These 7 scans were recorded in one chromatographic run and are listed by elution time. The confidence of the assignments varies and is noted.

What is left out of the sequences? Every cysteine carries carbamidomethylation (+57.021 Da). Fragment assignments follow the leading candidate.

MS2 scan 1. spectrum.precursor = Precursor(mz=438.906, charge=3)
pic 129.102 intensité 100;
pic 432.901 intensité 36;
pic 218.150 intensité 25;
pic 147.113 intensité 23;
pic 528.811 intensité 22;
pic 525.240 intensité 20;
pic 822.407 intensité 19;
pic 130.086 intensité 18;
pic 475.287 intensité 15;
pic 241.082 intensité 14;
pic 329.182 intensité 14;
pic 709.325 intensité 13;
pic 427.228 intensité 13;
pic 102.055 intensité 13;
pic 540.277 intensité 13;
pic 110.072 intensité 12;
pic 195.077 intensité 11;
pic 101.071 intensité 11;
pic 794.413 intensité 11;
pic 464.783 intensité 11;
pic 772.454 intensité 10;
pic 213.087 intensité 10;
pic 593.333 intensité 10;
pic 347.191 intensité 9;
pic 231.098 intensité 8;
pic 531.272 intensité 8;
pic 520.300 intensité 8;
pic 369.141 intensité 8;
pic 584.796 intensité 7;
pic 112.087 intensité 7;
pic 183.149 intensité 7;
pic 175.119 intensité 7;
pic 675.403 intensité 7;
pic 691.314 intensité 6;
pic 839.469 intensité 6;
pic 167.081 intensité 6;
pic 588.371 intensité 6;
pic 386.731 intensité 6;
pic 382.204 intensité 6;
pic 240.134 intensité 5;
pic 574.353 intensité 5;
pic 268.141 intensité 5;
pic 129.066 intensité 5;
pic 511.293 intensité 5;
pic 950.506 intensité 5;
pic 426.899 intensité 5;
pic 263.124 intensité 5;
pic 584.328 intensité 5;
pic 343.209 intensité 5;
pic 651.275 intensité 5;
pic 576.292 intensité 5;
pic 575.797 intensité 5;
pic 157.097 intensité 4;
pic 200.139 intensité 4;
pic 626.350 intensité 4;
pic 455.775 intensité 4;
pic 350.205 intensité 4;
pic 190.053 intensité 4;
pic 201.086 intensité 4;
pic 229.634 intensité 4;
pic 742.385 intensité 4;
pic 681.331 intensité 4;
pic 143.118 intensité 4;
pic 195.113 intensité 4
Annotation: 129.10 -> y1-H2O, 432.90 -> prec-H2O+++, 218.15 -> y2, 147.11 -> y1, 528.81 -> y9++, 525.24 -> b4-H2O, 822.41 -> b7-H2O, 130.09 -> y1-NH3, 475.29 -> y4, 241.08 -> b2-H2O, 329.18 -> y3-H2O, 709.33 -> b6-H2O, 102.06 -> a1, 540.28 -> b9-H2O++, 101.07 -> imm. Q, 464.78 -> y8++, 772.45 -> y7, 593.33 -> y10++, 347.19 -> y3, 231.10 -> a2, 520.30 -> y9-NH3++, 369.14 -> b3-H2O, 584.80 -> b10++, 112.09 -> imm. R-NH3, 675.40 -> y6, 588.37 -> y5, 386.73 -> y7++, 950.51 -> b8-H2O, 263.12 -> b4-H2O++, 584.33 -> y10-H2O++, 576.29 -> b10-NH3++, 575.80 -> b10-H2O++, 200.14 -> y2-H2O, 626.35 -> PSLKEA internal, 455.78 -> y8-H2O++, 201.09 -> EA internal, 229.63 -> y4-NH3++
Peptide call: EEQRPSLKEAK
Conf.: 0.99
Backbone bonds with an ion: 10 of 10; Organism: Homo sapiens; Peptide ends: one end was not made by the enzyme

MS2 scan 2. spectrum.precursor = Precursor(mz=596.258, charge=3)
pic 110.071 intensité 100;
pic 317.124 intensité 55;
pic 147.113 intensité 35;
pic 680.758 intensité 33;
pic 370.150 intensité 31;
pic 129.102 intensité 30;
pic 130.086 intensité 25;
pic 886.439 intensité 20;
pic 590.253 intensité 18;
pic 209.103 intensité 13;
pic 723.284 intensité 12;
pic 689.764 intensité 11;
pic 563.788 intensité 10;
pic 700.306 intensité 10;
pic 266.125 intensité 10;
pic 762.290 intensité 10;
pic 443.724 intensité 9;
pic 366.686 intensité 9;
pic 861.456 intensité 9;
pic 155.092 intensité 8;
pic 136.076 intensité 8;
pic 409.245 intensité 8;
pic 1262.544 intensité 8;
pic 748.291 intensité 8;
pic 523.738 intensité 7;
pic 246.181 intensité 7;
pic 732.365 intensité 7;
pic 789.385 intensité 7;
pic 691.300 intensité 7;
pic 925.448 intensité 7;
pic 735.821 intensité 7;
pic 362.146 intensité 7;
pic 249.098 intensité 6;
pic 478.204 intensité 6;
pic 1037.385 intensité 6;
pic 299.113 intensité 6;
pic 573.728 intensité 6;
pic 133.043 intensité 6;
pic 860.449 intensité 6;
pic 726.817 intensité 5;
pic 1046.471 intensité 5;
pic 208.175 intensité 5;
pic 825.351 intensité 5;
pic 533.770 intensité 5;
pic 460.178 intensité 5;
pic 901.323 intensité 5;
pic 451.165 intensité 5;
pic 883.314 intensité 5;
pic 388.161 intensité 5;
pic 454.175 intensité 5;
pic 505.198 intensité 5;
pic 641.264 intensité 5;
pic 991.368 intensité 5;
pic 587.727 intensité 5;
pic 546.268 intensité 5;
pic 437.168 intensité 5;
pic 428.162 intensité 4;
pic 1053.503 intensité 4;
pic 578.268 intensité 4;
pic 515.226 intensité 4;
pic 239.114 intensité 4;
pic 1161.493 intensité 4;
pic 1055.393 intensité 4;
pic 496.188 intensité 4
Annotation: 110.07 -> imm. H, 317.12 -> b2, 147.11 -> y1, 680.76 -> b12-H2O++, 370.15 -> b3-H2O, 129.10 -> y1-H2O, 130.09 -> y1-NH3, 886.44 -> y8, 590.25 -> prec-H2O+++, 209.10 -> AH internal, 723.28 -> b6-H2O, 689.76 -> b12++, 700.31 -> y12++, 266.13 -> GHA internal, 762.29 -> b13-H2O++, 443.72 -> y8++, 366.69 -> y6++, 136.08 -> imm. Y, 409.25 -> y3, 1262.54 -> y11, 523.74 -> y9++, 246.18 -> y2, 732.37 -> y6, 789.39 -> y7, 691.30 -> y12-H2O++, 735.82 -> y13++, 362.15 -> b6-H2O++, 478.20 -> PGHAD internal, 1037.39 -> b9-H2O, 299.11 -> b2-H2O, 133.04 -> imm. C(cam), 726.82 -> y13-H2O++, 1046.47 -> y9, 901.32 -> b7, 451.17 -> b7++, 883.31 -> b7-H2O, 388.16 -> b3, 641.26 -> PGHADY internal, 587.73 -> b10-H2O++, 515.23 -> y9-NH3++, 239.11 -> HT internal, 1161.49 -> y10, 1055.39 -> b9
Peptide call: H[Oxidation]YAHTDCPGHADYVK
Conf.: 0.65
Lower-ranked matches: something unlisted (prob. 0.35)

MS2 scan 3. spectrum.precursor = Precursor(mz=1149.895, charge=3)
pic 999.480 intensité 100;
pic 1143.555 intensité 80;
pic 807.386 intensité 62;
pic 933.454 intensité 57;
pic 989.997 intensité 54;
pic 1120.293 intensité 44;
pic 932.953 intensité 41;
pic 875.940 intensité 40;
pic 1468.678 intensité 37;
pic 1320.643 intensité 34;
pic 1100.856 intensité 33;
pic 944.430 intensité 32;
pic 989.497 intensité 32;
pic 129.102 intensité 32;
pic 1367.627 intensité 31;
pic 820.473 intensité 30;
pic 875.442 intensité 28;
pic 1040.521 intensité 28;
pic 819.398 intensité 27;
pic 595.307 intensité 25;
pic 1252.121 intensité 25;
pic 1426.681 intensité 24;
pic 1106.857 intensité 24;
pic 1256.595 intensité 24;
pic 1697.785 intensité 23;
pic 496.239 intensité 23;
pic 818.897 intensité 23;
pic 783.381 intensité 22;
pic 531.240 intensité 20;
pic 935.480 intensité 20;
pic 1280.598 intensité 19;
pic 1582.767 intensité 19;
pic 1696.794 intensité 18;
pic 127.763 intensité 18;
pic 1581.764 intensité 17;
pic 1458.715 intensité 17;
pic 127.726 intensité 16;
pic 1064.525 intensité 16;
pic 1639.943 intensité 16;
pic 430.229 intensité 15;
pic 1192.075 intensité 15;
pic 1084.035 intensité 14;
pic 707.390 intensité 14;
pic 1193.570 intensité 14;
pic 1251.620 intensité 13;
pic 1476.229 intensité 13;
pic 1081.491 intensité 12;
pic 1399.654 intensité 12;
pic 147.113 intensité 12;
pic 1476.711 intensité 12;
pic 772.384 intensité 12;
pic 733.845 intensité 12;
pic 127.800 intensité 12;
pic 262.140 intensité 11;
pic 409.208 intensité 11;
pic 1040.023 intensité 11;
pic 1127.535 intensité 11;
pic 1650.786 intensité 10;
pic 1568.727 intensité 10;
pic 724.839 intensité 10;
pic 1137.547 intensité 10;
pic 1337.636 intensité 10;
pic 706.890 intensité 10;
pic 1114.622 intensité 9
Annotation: 1143.56 -> prec-NH3+++, 807.39 -> y7, 933.45 -> b17++ iso1, 990.00 -> b18++ iso1, 932.95 -> b17++, 875.94 -> b16++ iso1, 1468.68 -> y13, 944.43 -> b9, 989.50 -> b18++, 129.10 -> y1-H2O, 1367.63 -> y12, 875.44 -> b16++, 1040.52 -> b19++ iso1, 819.40 -> b15++ iso1, 595.31 -> y5, 1252.12 -> y22++ iso1, 1697.79 -> y15 iso1, 496.24 -> y4, 818.90 -> b15++, 783.38 -> b14++, 531.24 -> b5, 935.48 -> y8, 1280.60 -> y11, 1582.77 -> y14 iso1, 1696.79 -> y15, 1581.76 -> y14, 1064.53 -> y9, 1193.57 -> y10, 1251.62 -> y22++, 1081.49 -> b10, 147.11 -> y1, 772.38 -> b7, 733.85 -> b13++, 262.14 -> y2, 409.21 -> y3, 1040.02 -> b19++, 1650.79 -> y30-NH3++, 724.84 -> b13-H2O++, 1337.64 -> b12
Peptide call: KTEGDLQGDHQKEVALDITSSEEKPDVSFDK picked at isotope +2
Conf.: 0.99
Backbone bonds with an ion: 22 of 30; Organism: Homo sapiens

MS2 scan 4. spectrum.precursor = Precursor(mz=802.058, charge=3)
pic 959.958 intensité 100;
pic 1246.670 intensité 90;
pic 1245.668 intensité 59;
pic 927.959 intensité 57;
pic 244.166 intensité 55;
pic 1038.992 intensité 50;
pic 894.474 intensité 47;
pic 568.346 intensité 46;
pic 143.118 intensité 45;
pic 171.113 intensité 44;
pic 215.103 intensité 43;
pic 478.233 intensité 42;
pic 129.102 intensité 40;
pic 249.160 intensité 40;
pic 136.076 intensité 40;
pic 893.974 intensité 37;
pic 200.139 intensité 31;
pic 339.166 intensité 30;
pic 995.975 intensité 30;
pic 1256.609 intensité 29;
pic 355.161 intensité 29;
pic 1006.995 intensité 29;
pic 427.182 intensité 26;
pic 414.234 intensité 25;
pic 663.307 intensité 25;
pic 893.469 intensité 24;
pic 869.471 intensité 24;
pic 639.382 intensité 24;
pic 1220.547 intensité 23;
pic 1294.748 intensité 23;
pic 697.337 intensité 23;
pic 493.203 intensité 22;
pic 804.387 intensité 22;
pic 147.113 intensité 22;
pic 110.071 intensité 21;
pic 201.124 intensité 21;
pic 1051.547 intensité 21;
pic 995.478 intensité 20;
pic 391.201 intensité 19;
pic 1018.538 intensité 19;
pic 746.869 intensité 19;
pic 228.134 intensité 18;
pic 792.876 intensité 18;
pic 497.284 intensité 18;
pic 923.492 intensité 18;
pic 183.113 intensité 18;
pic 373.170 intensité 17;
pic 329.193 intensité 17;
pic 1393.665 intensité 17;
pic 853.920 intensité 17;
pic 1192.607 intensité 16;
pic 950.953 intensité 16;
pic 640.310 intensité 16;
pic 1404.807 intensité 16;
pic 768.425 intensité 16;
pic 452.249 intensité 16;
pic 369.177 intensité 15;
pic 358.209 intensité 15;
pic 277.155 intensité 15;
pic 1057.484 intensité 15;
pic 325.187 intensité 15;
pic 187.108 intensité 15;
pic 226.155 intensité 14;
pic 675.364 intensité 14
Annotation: 959.96 -> y16++, 927.96 -> y16-CH4SO++, 244.17 -> y2, 1038.99 -> y18++, 215.10 -> b2, 129.10 -> y1-H2O, 995.98 -> y17++ iso1, 1256.61 -> y10, 1007.00 -> y18-CH4SO++, 427.18 -> PDVD internal, 663.31 -> PDVDVH internal, 697.34 -> y11++, 804.39 -> y13++, 147.11 -> y1, 110.07 -> imm. H, 995.48 -> y17++, 391.20 -> y3, 746.87 -> y12++, 1393.67 -> y11, 853.92 -> y14++, 1192.61 -> y10-CH4SO, 950.95 -> y16-H2O++, 187.11 -> a2, 226.16 -> y2-H2O
Peptide call: VDISAPDVDVHGPDW[Dioxidation]HLKM[Oxidation]PK
Conf.: 0.80
Lower-ranked matches: something unlisted (prob. 0.20)

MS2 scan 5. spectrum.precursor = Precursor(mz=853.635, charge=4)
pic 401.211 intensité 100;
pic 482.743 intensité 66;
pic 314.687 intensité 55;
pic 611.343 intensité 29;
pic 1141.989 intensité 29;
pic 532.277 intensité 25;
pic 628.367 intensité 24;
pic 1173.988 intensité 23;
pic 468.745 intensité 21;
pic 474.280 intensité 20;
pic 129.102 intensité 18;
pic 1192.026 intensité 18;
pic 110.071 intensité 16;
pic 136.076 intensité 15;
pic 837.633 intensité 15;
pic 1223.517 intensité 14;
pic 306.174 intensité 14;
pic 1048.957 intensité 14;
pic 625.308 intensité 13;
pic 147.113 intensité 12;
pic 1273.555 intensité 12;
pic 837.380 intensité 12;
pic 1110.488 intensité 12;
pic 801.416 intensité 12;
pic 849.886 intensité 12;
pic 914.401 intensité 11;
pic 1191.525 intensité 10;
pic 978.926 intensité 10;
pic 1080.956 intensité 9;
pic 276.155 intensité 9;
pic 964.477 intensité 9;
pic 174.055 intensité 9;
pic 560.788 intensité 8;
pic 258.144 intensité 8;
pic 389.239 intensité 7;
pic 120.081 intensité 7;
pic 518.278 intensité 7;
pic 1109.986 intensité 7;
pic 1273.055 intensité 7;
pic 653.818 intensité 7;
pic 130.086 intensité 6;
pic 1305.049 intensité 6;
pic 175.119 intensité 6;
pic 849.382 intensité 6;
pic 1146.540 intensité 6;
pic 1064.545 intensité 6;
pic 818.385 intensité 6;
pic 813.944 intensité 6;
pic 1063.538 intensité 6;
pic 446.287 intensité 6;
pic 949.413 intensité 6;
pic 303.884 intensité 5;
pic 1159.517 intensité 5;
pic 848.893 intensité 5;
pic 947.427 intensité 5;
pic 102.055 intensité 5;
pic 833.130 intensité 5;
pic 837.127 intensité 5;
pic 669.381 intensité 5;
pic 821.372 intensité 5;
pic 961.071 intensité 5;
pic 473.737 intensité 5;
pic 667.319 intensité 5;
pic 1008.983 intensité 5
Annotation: 611.34 -> b5, 474.28 -> b4, 129.10 -> y1-H2O, 110.07 -> imm. H, 136.08 -> imm. Y, 837.63 -> prec-CH4SO++++, 306.17 -> b5++, 147.11 -> y1, 849.89 -> y15++, 914.40 -> y16++, 978.93 -> y17++, 276.16 -> y2, 258.14 -> y2-H2O, 389.24 -> y3, 120.08 -> imm. F, 130.09 -> y1-NH3, 849.38 -> prec-NH3++++, 446.29 -> a4, 102.06 -> imm. E, 821.37 -> y14++, 961.07 -> b24+++
Peptide call: RAFVHWYVGEGMEEGEFSEAREDM[Oxidation]AALEK and a sodium ion in place of a proton (+21.982 Da), position not fixed by the fragments
Conf.: 0.40
Lower-ranked matches: something unlisted (prob. 0.60)

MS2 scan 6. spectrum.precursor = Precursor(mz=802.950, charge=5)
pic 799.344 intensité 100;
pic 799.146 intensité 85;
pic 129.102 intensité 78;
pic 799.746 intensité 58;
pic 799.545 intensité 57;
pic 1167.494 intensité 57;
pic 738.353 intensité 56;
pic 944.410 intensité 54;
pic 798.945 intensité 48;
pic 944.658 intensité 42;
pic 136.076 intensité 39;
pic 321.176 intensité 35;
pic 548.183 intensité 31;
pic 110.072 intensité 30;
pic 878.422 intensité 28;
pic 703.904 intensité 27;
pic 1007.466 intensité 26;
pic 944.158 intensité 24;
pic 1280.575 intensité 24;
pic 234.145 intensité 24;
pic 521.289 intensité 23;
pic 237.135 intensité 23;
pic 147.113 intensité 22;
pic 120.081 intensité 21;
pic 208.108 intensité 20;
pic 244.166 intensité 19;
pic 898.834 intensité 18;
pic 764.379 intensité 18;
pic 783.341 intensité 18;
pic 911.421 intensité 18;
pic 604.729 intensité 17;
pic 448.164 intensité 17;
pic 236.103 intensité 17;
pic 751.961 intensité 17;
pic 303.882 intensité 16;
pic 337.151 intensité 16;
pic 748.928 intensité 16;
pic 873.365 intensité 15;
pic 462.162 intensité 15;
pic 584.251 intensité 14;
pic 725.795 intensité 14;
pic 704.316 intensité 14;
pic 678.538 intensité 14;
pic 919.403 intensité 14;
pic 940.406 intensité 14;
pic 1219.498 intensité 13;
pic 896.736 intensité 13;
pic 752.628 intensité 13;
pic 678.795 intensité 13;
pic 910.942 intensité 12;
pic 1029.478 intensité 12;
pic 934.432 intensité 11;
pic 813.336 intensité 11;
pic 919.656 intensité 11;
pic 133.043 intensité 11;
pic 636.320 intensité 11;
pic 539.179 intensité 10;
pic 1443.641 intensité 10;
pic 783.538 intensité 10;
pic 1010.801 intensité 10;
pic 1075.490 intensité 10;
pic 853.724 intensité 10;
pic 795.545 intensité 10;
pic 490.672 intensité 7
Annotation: 799.34 -> prec-NH3^5, 799.15 -> prec-H2O^5, 129.10 -> y1-H2O, 799.75 -> prec-NH3^5 iso2, 799.55 -> prec-NH3^5 iso1, 1167.49 -> y10, 738.35 -> y19+++, 136.08 -> imm. Y, 321.18 -> y3, 110.07 -> imm. H, 878.42 -> y8, 1007.47 -> y9, 1280.58 -> y11, 234.15 -> y2, 521.29 -> y5, 237.14 -> b2, 147.11 -> y1, 764.38 -> y7, 584.25 -> y10++, 896.74 -> y23+++, 1029.48 -> y27+++, 934.43 -> y24+++, 133.04 -> imm. C(cam), 636.32 -> y6, 1443.64 -> y12, 853.72 -> y22+++
Peptide call: VHTECCHGDLLECADDRADLAKYICENQDSISSK picked at isotope +1
Conf.: 0.15
Lower-ranked matches: VHTECCHGDLLECADDR[Deamidated]ADLAKYICENQDSISSK (prob. 0.10); something unlisted (prob. 0.75)
The extra dalton could be deamidation or an isotope peak.

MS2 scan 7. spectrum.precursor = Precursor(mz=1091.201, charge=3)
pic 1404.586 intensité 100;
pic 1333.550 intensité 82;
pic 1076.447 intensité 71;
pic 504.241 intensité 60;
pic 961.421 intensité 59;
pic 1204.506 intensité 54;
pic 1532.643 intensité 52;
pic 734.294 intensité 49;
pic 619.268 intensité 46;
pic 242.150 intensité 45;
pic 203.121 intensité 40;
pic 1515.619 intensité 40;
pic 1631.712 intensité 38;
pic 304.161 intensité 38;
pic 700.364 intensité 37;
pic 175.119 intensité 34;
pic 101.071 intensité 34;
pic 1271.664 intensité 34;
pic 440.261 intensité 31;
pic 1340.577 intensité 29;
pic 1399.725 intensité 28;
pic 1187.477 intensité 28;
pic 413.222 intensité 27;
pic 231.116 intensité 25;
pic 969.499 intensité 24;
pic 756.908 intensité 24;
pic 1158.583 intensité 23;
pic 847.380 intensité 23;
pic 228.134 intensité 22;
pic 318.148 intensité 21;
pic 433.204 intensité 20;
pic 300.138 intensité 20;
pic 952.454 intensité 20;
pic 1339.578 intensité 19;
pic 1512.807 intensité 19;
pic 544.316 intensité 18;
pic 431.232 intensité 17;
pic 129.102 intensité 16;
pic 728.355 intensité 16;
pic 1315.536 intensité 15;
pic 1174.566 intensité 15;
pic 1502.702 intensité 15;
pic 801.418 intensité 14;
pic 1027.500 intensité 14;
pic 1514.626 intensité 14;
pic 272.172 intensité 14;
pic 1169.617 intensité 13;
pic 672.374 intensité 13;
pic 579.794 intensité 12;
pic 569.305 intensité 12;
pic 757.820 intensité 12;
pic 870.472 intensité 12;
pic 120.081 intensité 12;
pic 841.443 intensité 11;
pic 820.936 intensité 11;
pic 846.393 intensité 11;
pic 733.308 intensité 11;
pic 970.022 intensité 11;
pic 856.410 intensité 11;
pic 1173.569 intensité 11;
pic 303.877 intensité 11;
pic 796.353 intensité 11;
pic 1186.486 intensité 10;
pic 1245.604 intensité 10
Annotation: 1404.59 -> y12, 1333.55 -> y11, 1076.45 -> y9, 504.24 -> y4, 961.42 -> y8, 1204.51 -> y10, 1532.64 -> y13, 734.29 -> y6, 619.27 -> y5, 242.15 -> LQ internal, 203.12 -> a2, 1515.62 -> y13-NH3, 1631.71 -> y14, 304.16 -> y2, 700.36 -> b12++, 175.12 -> y1, 101.07 -> imm. Q, 1271.66 -> b11, 1399.73 -> b12, 1187.48 -> y10-NH3, 413.22 -> b4-H2O, 231.12 -> b2, 756.91 -> b13++, 1158.58 -> b10, 847.38 -> y7, 228.13 -> QV internal, 318.15 -> b3, 433.20 -> y3, 300.14 -> b3-H2O, 1512.81 -> b13, 544.32 -> b5, 431.23 -> b4, 1315.54 -> y11-H2O, 801.42 -> b7, 1514.63 -> y13-H2O, 672.37 -> b6, 579.79 -> b10++, 757.82 -> y13-H2O++, 870.47 -> b15++, 820.94 -> b14++, 970.02 -> b17++, 1186.49 -> y10-H2O
Peptide call: MVSLLQEKNDLQLQVQAEQDNLN[Deamidated]DAEER
Conf.: 0.98
Backbone bonds with an ion: 24 of 27; Organism: Homo sapiens

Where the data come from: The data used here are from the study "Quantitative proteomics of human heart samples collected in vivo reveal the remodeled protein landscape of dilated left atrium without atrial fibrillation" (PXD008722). The sample comes from Homo sapiens. Experimental condition: material: right atrium biopsy; clinical group: mitral valve regurgitation; fraction: 7. Digestion: trypsin. Instrument and fragmentation method: Q Exactive, HCD.